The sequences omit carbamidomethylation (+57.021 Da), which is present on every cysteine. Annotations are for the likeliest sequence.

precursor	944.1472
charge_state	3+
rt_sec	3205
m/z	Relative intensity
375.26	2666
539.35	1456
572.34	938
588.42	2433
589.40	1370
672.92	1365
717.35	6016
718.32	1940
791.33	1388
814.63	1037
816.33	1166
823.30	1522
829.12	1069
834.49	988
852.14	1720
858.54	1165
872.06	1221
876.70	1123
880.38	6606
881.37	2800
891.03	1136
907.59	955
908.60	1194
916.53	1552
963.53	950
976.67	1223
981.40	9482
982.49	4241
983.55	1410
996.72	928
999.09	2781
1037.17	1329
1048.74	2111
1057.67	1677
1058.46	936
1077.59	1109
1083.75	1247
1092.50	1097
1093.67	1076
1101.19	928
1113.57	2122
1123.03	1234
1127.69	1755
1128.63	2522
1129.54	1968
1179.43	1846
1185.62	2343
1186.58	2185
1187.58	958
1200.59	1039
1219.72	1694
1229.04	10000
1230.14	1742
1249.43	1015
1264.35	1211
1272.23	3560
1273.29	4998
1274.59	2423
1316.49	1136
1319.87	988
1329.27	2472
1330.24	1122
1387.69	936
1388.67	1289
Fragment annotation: 375.26 y3, 588.42 y5, 717.35 y6, 880.38 y7, 981.40 y8, 1128.63 y9, 1185.62 y10, 1387.69 y12, 829.12 y15(2+), 999.09 y18(2+), 1092.50 y20(2+), 1127.69 y21(2+), 1273.29 y23(2+), 834.49 b8, 1077.59 b10, 539.35 b10(2+), 823.30 b16(2+), 852.14 b17(2+), 1057.67 b20(2+), 1179.43 b22(2+), 1229.04 b23(2+), 1272.23 b24(2+), 963.53 y8-H2O, 816.33 b8-H2O, 814.63 b16-H2O(2+), 1219.72 b23-H2O(2+), 1319.87 b25-H2O(2+), 1048.74 y19(2+) or b20-H2O(2+), 718.32 y6 iso1, 881.37 y7 iso1, 982.49 y8 iso1, 1129.54 y9 iso1, 1186.58 y10 iso1
Peptide: VVSQYASVKDPVVASDGFTYENVSIR [99%]
Molecular formula: C126H196N32O42
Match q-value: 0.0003
Protein: RNA-binding protein (TCDM_00524, V5BSB1)
Position in protein: 137-162
Organism: Trypanosoma cruzi
Stretches of unproven order: V1-S3, Q4-Y5, S7-V8, K9-D10, V12-A14, S15-D16, I25-R26

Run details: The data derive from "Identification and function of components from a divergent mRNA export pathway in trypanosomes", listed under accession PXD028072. The sample originates from Trypanosoma cruzi Dm28c. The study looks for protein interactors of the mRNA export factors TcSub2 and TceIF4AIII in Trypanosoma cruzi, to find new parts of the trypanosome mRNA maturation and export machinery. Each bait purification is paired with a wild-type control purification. Recorded for this sample: strain: Dm28c; treatment: pull-down bait TcSub2. The protease used was trypsin. Analysis was carried out on LTQ Orbitrap XL ETD. Fragments were measured at unit resolution, so match them within 0.5 m/z.